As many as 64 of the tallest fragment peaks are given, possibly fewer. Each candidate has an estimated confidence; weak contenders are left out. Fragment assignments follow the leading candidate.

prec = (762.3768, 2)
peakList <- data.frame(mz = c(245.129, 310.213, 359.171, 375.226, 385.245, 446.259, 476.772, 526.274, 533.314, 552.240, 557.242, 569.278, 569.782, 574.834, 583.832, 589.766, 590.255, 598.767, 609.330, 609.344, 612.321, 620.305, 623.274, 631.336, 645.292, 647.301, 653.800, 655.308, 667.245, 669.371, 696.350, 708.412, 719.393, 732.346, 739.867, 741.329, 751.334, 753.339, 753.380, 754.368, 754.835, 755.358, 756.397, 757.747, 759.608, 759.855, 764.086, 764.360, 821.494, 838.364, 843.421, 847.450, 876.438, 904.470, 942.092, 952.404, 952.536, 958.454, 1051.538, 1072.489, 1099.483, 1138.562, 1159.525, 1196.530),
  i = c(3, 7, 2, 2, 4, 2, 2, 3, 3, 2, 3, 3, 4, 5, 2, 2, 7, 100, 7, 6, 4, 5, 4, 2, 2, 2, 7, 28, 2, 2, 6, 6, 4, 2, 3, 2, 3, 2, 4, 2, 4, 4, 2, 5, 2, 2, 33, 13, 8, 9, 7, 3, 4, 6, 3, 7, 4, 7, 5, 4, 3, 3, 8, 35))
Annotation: 245.129: int. PF, 310.213: b3-H2O, 359.171: int. PFN, 589.766: y10-H2O++, 590.255: y10-NH3++, 598.767: y10++, 655.308: y11++, 751.334: y6, 838.364: y7, 952.404: y8, 1099.483: y9, 1196.530: y10
Best candidate: ITIPFNSEADFNR
Probability: 99%
Chemical formula: C68H102N18O22; Error: -1.7 ppm; Matched intensity: 47%; Bond coverage: 6 of 12; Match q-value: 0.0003; Observed mass: 1522.739 Da; Order taken from the database: I1-T2, E8-R13

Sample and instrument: The biological material was derived from Flavobacterium sp. F52. Sample conditions: material: whole cells; medium: minimal A medium with glucose. The proteins underwent trypsin digestion. The instrument in this experiment was Orbitrap Fusion.